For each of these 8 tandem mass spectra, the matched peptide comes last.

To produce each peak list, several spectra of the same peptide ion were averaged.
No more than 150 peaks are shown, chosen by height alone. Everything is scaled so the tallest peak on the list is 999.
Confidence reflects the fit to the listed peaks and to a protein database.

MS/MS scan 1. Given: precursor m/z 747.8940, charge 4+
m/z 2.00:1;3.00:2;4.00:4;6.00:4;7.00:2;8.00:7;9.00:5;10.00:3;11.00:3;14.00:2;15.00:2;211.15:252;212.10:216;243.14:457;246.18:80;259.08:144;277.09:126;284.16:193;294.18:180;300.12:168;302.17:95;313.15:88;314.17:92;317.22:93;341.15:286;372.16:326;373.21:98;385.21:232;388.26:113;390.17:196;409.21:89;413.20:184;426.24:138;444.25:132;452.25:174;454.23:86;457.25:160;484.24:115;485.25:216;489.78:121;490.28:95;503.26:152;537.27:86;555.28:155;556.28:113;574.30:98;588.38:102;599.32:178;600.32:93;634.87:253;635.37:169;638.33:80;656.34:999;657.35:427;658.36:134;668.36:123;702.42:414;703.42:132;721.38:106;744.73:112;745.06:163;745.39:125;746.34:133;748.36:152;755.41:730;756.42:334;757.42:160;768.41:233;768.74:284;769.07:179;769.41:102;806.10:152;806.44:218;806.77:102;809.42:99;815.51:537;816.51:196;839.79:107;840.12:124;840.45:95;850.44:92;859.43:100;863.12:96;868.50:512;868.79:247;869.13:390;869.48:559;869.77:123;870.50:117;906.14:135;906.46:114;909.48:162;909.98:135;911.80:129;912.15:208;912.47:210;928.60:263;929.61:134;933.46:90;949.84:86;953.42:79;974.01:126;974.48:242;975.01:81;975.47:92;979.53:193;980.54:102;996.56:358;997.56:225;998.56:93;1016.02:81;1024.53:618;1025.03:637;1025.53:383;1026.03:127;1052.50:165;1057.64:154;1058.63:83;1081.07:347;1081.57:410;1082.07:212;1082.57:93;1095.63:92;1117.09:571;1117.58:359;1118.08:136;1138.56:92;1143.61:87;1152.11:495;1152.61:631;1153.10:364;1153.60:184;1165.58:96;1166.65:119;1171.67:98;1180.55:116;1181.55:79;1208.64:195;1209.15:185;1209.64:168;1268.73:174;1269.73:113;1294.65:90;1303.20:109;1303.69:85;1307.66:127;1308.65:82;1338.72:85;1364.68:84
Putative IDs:
1) AALESTLAAITESLKEGDAVQLVGFGTFK plus a sodium ion in place of a proton (+21.982 Da), site not determined (prob. 99%)
Annotated peaks:
mz,ion
656.34,y6
755.41,y7
1025.03,y19^2 iso1
1152.61,y22^2 iso1
1024.53,y19^2
868.50,y8
1152.11,y22^2
243.14,internal LE
657.35,y6 iso1
1081.57,y20^2 iso1
869.13,y25^3 iso1
1025.53,y19^2 iso2
1153.10,y22^2 iso2
996.56,y9
1081.07,y20^2
756.42,y7 iso1
768.74,y22^3 iso1
868.79,y25^3
768.41,y22^3
385.21,b4
997.56,y9 iso1
806.44,y23^3 iso1
1082.07,y20^2 iso2
912.47,y26^3 iso2
912.15,y26^3 iso1
284.16,internal STL-18
979.53,y9-17
1153.60,y22^2 iso3
294.18,y2
769.07,y22^3 iso2
599.32,y5
452.25,y4
745.06,y21^3 iso1
909.48,y17^2
757.42,y7 iso2
555.28,b6-18
806.10,y23^3
426.24,y8-17^2
909.98,y17^2 iso1
658.36,y6 iso2
911.80,y26^3
1026.03,y19^2 iso3
974.01,y18^2
745.39,y21^3 iso2
840.12,y24^3 iso1
668.36,b7-18
489.78,y9-18^2
556.28,b6-18 iso1
744.73,y21^3
839.79,y24^3
769.41,y22^3 iso3
806.77,y23^3 iso2
980.54,y9-17 iso1
809.42,y15^2
373.21,internal STLA
490.28,y9-18^2 iso1
840.45,y24^3 iso2
302.17,internal STL
600.32,y5 iso1
1082.57,y20^2 iso3
998.56,y9 iso2
314.17,internal ALE
1095.63,y10
454.23,b5-18
1338.72,y13
1016.02,y19-17^2
638.33,y6-18

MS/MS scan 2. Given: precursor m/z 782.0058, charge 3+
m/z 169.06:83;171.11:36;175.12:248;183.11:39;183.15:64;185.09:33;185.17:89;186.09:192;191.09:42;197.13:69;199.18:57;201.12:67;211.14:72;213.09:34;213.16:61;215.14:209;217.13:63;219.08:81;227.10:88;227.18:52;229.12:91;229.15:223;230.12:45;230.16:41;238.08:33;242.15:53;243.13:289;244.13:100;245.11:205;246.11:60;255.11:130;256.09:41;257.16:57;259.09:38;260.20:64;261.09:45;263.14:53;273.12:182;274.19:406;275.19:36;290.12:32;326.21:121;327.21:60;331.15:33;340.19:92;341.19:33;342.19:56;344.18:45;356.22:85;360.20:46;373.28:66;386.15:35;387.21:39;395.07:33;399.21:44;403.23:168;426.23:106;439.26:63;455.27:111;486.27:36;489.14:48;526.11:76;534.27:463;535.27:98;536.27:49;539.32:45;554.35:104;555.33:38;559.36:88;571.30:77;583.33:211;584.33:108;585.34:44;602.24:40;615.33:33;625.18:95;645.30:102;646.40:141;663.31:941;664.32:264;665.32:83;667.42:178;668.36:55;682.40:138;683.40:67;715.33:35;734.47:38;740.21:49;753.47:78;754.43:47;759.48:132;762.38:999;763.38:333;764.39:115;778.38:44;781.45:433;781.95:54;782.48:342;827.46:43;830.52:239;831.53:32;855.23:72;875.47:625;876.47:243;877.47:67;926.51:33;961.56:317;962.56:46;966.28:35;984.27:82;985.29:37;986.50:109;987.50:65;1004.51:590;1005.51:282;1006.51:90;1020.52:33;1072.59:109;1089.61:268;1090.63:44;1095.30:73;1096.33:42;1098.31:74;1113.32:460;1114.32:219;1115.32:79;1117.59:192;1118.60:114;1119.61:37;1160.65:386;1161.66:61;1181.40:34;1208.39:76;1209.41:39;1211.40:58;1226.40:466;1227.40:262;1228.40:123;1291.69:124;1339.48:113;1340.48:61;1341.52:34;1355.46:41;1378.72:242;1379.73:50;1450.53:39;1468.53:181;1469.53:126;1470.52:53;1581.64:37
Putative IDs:
1) [Benzoyl]-C[Carbamidomethyl]DM[Oxidation]VDDEELLELVEMEVR (prob. 99%)
Annotated peaks:
mz,ion
762.38,y6
663.31,y5
875.47,y7
1004.51,y8
534.27,y4
274.19,y2
763.38,y6 iso1
1005.51,y8 iso1
664.32,y5 iso1
175.12,y1
876.47,y7 iso1
1117.59,y9
403.23,y3
764.39,y6 iso2
1118.60,y9 iso1
986.50,y8-18
645.30,y5-18
535.27,y4 iso1
1006.51,y8 iso2
356.22,internal ELL
665.32,y5 iso2
877.47,y7 iso2
987.50,y8-18 iso1
257.16,y2-17
1096.33,b8-18
1209.41,b9-18
1119.61,y9 iso2
275.19,y2 iso1

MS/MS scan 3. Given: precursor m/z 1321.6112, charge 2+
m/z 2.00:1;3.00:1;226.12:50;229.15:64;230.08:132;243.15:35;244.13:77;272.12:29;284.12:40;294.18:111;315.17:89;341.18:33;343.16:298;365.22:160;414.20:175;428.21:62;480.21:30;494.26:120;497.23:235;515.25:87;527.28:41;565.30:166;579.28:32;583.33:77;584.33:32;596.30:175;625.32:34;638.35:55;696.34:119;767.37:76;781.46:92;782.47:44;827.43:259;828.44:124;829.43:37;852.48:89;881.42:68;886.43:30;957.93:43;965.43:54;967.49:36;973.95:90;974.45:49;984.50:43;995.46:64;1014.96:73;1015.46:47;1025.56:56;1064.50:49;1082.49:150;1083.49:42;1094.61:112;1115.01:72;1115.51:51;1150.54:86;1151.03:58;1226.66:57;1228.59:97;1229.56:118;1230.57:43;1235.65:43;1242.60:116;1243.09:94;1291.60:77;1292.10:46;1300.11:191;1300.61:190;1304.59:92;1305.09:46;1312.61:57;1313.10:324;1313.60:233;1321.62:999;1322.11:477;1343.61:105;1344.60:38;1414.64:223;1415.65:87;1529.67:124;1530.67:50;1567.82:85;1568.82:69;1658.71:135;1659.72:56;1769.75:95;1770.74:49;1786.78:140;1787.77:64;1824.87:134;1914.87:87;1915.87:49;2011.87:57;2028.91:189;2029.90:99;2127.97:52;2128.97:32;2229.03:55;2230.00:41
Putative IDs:
1) [Carbamyl]-DAIATVNKQEDANFSNNAMAEAFK (prob. 99%)
Annotated peaks:
mz,ion
1321.62,precursor^2
1322.11,precursor^2 iso1
1313.10,precursor-17^2
343.16,b3
497.23,b5-18
1313.60,precursor-17^2 iso1
1414.64,y13
2028.91,y18
414.20,b4
596.30,b6-18
565.30,y5
365.22,y3
1082.49,y10
1786.78,y16
1658.71,y15
230.08,b2
1529.67,y14
494.26,y4
696.34,y6
1229.56,y11
1242.60,y23^2
294.18,y2
1343.61,y12
2029.90,y18 iso1
1228.59,b11
1769.75,y16-17
1243.09,y23^2 iso1
973.95,b18^2
315.17,a3
515.25,b5
1415.65,y13 iso1
1914.87,y17
1150.54,y21^2
767.37,y7
1014.96,y18^2
1115.01,y20^2
881.42,y8
1787.77,y16 iso1
995.46,y9
1151.03,y21^2 iso1
2011.87,y18-17
1312.61,precursor-18^2
1659.72,y15 iso1
2229.03,y20
965.43,b18-17^2
2127.97,y19
1115.51,y20^2 iso1
1530.67,y14 iso1
1770.74,y16-17 iso1
974.45,b18^2 iso1
1064.50,y19^2
1915.87,y17 iso1
1015.46,y18^2 iso1
984.50,b9
957.93,y17^2
1230.57,y11 iso1
1083.49,y10 iso1
2230.00,y20 iso1
1344.60,y12 iso1
967.49,b9-17
243.15,internal NK
2128.97,y19 iso1
272.12,internal AEA

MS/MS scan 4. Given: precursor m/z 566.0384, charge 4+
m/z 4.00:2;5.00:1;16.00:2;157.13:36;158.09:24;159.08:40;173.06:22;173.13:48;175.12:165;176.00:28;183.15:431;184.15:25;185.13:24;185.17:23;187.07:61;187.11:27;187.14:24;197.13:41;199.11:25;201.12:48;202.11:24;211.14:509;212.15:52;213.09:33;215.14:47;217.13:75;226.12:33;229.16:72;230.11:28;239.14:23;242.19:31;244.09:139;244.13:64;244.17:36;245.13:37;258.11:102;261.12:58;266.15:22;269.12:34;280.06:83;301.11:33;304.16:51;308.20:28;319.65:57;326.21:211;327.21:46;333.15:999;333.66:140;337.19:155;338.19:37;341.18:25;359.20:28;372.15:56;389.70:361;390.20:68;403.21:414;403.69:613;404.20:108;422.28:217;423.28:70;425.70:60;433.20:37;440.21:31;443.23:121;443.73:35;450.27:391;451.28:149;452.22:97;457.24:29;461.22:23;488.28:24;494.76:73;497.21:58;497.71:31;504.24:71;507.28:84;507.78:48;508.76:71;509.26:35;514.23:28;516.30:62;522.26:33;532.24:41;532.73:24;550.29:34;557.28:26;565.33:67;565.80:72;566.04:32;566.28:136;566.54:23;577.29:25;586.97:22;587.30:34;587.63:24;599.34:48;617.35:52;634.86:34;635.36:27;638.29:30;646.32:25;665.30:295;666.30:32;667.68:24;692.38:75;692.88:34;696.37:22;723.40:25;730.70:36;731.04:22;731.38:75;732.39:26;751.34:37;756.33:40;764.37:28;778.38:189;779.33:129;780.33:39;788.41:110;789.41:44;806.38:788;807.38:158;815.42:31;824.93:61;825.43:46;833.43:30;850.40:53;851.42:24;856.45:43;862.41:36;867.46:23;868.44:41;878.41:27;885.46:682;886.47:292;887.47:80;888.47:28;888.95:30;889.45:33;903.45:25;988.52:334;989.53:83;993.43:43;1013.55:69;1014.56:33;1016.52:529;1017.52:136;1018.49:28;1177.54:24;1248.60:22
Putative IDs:
1) AGDQIQSGVDAAIKPGNTLPMR plus a sodium ion in place of a proton (+21.982 Da), site not determined (prob. 99%)
Annotated peaks:
mz,ion
885.46,y8
403.21,y3
886.47,y8 iso1
175.12,y1
779.33,b8
443.23,y8^2
788.41,y7
258.11,internal DAA
507.28,y9^2
887.47,y8 iso2
692.38,y13^2
731.38,y6
1013.55,y9
244.13,internal SGV
516.30,y4
850.40,a9
617.35,y5
599.34,y11^2
507.78,y9^2 iso1
789.41,y7 iso1
993.43,b10
868.44,y8-17
780.33,b8 iso1
751.34,a8
730.70,y21^3
443.73,y8^2 iso1
692.88,y13^2 iso1
634.86,y12^2
269.12,internal PGN
1014.56,y9 iso1
226.12,internal SGV-18
566.04,precursor^4
457.24,internal QIQS
888.47,y8 iso3
635.36,y12^2 iso1
878.41,b9
732.39,y6 iso1
158.09,y1-17
851.42,a9 iso1
202.11,y3^2
867.46,y8-18
731.04,y21^3 iso1
1248.60,b13

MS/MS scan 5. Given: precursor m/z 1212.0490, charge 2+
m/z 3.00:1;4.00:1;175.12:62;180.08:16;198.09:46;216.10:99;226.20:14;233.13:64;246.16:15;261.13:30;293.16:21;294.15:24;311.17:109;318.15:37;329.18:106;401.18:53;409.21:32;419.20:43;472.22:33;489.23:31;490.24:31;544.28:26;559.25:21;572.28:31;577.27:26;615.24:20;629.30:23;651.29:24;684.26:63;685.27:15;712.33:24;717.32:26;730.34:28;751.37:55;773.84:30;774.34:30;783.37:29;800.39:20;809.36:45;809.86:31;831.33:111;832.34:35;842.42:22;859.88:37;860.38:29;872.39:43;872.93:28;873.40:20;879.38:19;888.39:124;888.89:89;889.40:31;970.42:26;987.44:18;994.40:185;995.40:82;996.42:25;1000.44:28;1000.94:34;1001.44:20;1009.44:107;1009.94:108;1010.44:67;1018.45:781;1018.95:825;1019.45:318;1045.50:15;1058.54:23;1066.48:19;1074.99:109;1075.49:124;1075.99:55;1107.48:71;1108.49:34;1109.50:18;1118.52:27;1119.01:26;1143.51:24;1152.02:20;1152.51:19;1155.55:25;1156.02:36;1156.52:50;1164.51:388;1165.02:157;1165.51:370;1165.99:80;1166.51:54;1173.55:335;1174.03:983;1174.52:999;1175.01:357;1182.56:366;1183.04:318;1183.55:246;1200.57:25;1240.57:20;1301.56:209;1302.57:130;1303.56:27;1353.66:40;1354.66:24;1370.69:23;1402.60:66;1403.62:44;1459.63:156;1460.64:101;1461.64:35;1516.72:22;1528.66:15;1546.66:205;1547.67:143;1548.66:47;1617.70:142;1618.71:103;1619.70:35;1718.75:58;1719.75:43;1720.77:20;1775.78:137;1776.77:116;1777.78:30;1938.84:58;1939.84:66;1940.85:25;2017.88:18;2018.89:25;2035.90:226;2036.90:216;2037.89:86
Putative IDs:
1) QSLPYGTASGTHGLYFC[Carbamidomethyl]AYCAR (prob. 90%)
Annotated peaks:
mz,ion
1182.56,b12-18
1183.55,b12-18 iso1
311.17,b3-18
329.18,b3
216.10,b2
175.12,y1
198.09,b2-18
1353.66,b14-17
409.21,b4-17
572.28,b5-17
1200.57,b12
1354.66,b14-17 iso1
1370.69,b14
629.30,b13^2
1516.72,b15-17
1240.57,b13-17
800.39,b8-18
1045.50,b11-18
246.16,y2

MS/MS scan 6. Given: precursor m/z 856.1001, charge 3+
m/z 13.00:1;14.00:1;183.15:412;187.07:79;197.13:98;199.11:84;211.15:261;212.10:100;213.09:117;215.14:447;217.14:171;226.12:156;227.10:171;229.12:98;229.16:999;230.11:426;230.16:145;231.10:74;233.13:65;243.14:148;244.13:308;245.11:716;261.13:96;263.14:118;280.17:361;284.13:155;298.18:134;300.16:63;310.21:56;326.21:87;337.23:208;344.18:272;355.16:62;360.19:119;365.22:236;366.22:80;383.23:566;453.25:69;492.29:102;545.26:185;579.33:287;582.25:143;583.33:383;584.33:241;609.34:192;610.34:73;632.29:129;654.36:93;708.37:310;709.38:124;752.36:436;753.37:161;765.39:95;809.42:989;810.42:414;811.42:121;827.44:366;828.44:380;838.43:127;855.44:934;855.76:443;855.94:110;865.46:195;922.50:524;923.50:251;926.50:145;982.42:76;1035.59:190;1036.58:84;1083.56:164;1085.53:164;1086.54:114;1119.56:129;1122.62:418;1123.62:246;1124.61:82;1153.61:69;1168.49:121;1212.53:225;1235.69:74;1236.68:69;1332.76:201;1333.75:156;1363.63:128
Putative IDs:
1) WTSQSALD[Methylthio]LGEPLSLITESVFAR (prob. 90%)
Annotated peaks:
mz,ion
809.42,y7
922.50,y8
1122.62,y10
810.42,y7 iso1
280.17,internal PLS-18
708.37,y6
579.33,y5
344.18,internal ITE
923.50,y8 iso1
1123.62,y10 iso1
1332.76,y12
609.34,y11-18^2
1035.59,y9
1333.75,y12 iso1
284.13,internal GEP
298.18,internal PLS
709.38,y6 iso1
811.42,y7 iso2
492.29,y4
1036.58,y9 iso1
1124.61,y10 iso2
1235.69,y11
453.25,y8-17^2
1236.68,y11 iso1
300.16,internal LGE

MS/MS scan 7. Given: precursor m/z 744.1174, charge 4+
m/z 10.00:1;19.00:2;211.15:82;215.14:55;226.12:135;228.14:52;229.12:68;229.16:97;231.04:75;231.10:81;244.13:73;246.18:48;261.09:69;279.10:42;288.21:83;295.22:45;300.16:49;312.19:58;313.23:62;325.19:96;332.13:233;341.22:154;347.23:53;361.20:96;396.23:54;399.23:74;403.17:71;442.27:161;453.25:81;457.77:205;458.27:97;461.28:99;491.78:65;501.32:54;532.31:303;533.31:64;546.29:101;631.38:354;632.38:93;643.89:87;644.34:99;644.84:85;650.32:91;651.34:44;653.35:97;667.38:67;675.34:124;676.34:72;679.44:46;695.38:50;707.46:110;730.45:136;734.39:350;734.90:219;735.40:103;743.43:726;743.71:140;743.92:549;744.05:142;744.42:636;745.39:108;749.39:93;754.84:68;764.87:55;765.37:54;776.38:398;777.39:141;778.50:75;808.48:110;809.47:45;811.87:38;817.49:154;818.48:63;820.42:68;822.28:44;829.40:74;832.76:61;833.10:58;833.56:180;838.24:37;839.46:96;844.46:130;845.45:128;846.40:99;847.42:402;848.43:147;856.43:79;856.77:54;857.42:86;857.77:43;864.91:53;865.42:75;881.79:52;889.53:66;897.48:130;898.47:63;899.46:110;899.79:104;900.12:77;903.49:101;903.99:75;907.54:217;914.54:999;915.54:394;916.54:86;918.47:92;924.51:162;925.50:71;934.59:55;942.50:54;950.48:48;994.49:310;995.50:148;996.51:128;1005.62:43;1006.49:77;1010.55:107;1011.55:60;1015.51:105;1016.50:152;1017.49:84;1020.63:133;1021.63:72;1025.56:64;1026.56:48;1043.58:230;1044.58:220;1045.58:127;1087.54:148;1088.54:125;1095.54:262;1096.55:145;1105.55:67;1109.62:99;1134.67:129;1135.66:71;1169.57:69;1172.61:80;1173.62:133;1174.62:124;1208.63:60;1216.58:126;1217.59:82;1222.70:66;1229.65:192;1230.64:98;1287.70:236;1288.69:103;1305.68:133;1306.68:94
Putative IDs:
1) AMEAPLRQIVLNC[Glutathione]GEEPSVVANTVK (prob. 99%)
Annotated peaks:
mz,ion
914.54,y9
915.54,y9 iso1
631.38,y6
532.31,y5
332.13,b3
1043.58,y10
1044.58,y10 iso1
457.77,y9^2
1229.65,y12
817.49,y8
341.22,internal QIV
730.45,y7
897.48,b8
1045.58,y10 iso2
707.46,internal PLRQIV
1010.55,b9
461.28,y4
1109.62,b10
1230.64,y12 iso1
458.27,y9^2 iso1
229.16,y2-17
632.38,y6 iso1
916.54,y9 iso2
1172.61,y11
403.17,b4
1222.70,b11
533.31,y5 iso1
1025.56,y10-18
898.47,b8 iso1
818.48,y8 iso1
1011.55,b9 iso1
347.23,y3
1026.56,y10-18 iso1
246.18,y2

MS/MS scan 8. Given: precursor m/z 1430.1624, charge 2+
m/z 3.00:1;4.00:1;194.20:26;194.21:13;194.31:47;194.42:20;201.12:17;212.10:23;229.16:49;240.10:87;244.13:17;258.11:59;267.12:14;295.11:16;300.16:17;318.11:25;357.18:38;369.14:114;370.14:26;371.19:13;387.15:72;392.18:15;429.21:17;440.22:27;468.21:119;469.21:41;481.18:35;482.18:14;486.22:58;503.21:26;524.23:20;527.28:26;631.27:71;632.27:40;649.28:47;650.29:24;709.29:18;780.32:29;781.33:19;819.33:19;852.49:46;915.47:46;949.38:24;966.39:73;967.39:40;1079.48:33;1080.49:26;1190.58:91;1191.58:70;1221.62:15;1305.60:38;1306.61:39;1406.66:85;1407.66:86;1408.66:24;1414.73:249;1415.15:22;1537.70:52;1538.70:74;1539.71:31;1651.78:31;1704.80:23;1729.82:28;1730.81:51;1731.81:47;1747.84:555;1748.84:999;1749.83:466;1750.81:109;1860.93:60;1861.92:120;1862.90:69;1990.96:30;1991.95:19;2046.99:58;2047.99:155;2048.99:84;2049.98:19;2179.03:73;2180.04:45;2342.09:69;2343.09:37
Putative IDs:
1) EQEVYMGEIPLM[Oxidation]TDNGTFVINGTER (prob. 90%)
Annotated peaks:
mz,ion
468.21,b4-18
369.14,b3-18
1190.58,y11-17
240.10,b2-18
1407.66,y13-17 iso1
1406.66,y13-17
1538.70,b13 iso1
966.39,b8
387.15,b3
631.27,b5-18
1191.58,y11-17 iso1
258.11,b2
486.22,b4
1537.70,b13
649.28,b5
469.21,b4-18 iso1
967.39,b8 iso1
632.27,b5-18 iso1
1306.61,y12-17 iso1
1305.60,y12-17
357.18,internal QEV
481.18,internal YMGE
1079.48,b9
1539.71,b13 iso2
780.32,b6
1080.49,b9 iso1
370.14,b3-18 iso1
318.11,internal MGE
1408.66,y13-17 iso2
650.29,b5 iso1
781.33,b6 iso1
819.33,b7-18
300.16,internal GEI
392.18,internal EVY
482.18,internal YMGE iso1

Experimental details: Sample source (organism): Escherichia coli. The technique used to fragment the peptides was HCD.